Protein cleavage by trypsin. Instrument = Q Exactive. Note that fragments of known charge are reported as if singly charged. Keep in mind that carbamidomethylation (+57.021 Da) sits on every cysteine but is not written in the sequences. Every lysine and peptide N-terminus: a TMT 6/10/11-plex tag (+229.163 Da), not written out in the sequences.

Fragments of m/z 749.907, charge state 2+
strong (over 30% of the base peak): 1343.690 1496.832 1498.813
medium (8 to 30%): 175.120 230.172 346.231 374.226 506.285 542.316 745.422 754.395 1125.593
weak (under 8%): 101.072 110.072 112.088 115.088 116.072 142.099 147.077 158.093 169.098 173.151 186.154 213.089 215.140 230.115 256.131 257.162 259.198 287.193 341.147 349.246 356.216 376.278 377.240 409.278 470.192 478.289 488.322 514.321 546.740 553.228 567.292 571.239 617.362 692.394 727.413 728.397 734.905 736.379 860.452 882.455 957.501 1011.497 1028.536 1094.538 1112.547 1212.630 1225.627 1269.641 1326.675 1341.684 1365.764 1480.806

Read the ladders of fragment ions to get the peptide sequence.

The precursor m/z of 749.907 at charge 2+ translates to a neutral mass of 1497.799 Da.

Series: y; read from: C-terminus; start: water plus a proton (19.018):
y1 175.120: +156.102 = R
y ion 488.322: +313.202 = a stretch that the mass alone does not identify
y ion 617.362: +129.040 = E
y ion 745.422: +128.060 = Q
y ion 860.452: +115.030 = D
y ion 957.501: +97.049 = P
y ion 1028.536: +71.035 = A
y ion 1125.593: +97.057 = P
y ion 1212.630: +87.037 = S
Beyond the last y ion, up to the whole peptide (MH+): 286.18 = G with the terminal +229.16

b ions, from the N-terminus, starting at a proton (1.007):
b1 287.193: +286.186 = G with the terminal +229.16
b2 374.226: +87.033 = S
b4 542.316: +168.090 = a gap that fits A + P (order open)
b6 754.395: +212.079 = a gap that fits D + P (order open)
b7 882.455: +128.060 = Q
b8 1011.497: +129.042 = E
b9 1112.547: +101.050 = T
b10 1225.627: +113.080 = L/I
From the final b ion to the whole peptide (MH+ minus water): 255.17 = a gap that fits R + V (order open)

Across the two ladders, b 1225.627 to the complement of y 175.120: 99.07 = V

GSPAPDQETLVR, calculated mass 1497.799 Da, is the peptide that was matched. Note that the steps do not separate L from I.

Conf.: 0.99
Fragment assignments: 1498.813 [precursor] | 230.172 [whole tag] | 745.422 [y6] | 542.316 [b4] | 175.120 [y1] | 374.226 [b2] | 754.395 [b6] | 1125.593 [y10] | 346.231 [a2] | 287.193 [b1] | 957.501 [y8] | 1011.497 [b8] | 488.322 [y4] | 514.321 [a4] | 341.147 [internal PDQ] | 1112.547 [b9] | 112.088 [immonium R-NH3] | 158.093 [y1-NH3] | 257.162 [y2-NH3] | 470.192 [internal PDQE] | 1225.627 [b10] | 259.198 [a1] | 1094.538 [b9-H2O] | 882.455 [b7] | 728.397 [y6-NH3] | 101.072 [immonium Q] | 1028.536 [y9] | 727.413 [y6-H2O] | 356.216 [b2-H2O] | 736.379 [b6-H2O] | 1212.630 [y11] | 256.131 [internal SPA] | 617.362 [y5] | 571.239 [internal PDQET] | 860.452 [y7]